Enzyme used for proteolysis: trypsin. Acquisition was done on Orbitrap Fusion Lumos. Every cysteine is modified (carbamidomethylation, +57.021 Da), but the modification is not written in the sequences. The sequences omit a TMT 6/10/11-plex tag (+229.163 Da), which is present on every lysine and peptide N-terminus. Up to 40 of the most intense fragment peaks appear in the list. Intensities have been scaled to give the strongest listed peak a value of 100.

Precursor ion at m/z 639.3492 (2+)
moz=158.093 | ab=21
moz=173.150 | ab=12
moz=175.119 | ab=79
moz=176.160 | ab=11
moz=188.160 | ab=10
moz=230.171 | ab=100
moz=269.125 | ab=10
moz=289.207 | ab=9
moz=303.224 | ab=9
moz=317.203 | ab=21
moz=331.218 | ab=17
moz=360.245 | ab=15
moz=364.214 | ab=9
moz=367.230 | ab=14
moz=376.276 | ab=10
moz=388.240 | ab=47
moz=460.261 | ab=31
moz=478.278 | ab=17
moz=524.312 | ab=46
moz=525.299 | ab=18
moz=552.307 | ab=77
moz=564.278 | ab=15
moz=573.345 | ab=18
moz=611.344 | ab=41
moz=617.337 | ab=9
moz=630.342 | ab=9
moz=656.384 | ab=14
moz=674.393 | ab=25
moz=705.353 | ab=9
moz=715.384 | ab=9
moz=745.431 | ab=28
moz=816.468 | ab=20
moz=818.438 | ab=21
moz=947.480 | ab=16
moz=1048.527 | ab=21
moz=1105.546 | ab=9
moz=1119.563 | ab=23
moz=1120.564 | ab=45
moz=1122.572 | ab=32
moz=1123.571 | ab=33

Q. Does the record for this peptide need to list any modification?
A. Negative.

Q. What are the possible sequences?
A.
#1 TELTAATGER: high, 99%

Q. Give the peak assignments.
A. 175.119 y1 +R, 705.353 y7, 818.438 y8 +L, 947.480 y9 +E, 331.218 b1 +T, 460.261 b2 +E, 573.345 b3 +L, 674.393 b4 +T, 745.431 b5 +A, 816.468 b6 +A, 158.093 y1-NH3, 656.384 b4-H2O, 303.224 a1, 630.342 parent-H2O++, 230.171 tag ion

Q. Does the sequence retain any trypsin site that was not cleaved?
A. The peptide contains none.

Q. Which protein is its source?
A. Disco-interacting protein 2 homolog B (Dip2b, Q3UH60), residues 1442 to 1451.